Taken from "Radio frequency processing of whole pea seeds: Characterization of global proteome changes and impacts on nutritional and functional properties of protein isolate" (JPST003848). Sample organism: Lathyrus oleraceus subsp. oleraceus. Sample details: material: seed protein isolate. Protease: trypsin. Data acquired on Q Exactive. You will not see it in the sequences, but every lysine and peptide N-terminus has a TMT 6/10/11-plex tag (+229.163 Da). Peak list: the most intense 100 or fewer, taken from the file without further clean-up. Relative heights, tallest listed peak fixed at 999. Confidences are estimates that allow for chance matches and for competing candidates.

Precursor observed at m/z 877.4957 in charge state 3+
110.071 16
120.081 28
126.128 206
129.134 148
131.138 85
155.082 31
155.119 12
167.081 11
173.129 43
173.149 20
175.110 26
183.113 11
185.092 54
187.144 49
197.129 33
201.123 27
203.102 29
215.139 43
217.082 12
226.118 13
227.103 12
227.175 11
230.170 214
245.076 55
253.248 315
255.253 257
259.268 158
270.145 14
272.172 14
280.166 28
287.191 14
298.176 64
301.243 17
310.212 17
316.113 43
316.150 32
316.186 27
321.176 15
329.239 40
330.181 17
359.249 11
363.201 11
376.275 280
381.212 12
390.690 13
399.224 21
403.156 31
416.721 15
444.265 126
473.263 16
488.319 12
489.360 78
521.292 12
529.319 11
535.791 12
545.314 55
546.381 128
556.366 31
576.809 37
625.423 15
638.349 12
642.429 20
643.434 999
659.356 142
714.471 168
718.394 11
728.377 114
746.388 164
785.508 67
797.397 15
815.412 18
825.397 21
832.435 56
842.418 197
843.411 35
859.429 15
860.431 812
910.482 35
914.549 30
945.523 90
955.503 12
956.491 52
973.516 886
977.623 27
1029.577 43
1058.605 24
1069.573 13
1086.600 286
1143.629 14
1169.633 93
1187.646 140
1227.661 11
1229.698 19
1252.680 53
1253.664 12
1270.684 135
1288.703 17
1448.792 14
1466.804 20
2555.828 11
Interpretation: VDTNSNLLTTITVDEAAPGLK (very strong, 99%)
Modifications: only the fixed ones
Elemental formula: C109[13C]8H198N26[15N]2O39
Theoretical neutral mass: 2629.4580 Da
Precursor error: +2.8 ppm
Intensity explained: 81%
Species: Pisum sativum
Order taken from the database: T12-V13
Assigned peaks:
126.128,tag reporter
129.134,tag reporter
131.138,tag reporter
155.082,int. PG
173.129,int. TV-CO
183.113,int. TV-H2O
185.092,int. TT-H2O
187.144,int. LT-CO
197.129,int. LT-H2O
201.123,int. TV
203.102,int. TT
215.139,int. LT
217.082,int. DT
226.118,int. APG
227.175,int. LL
230.170,intact tag
245.076,int. DE
298.176,int. LTT-H2O
301.243,a1
316.113,int. DEA
316.150,int. TVD
316.186,int. LTT
329.239,b1
359.249,y1-NH3
376.275,y1
444.265,b2
489.360,y2
545.314,b3
546.381,y3
625.423,y4-H2O
643.434,y4
659.356,b4
714.471,y5
718.394,a5
728.377,b5-H2O
746.388,b5
785.508,y6
832.435,a6
842.418,b6-H2O
860.431,b6
914.549,y7
945.523,a7
955.503,b7-H2O
956.491,b7-NH3
973.516,b7
1029.577,y8
1058.605,a8
1069.573,b8-NH3
1086.600,b8
1169.633,b9-H2O
1187.646,b9
1229.698,y10
1270.684,b10-H2O
1288.703,b10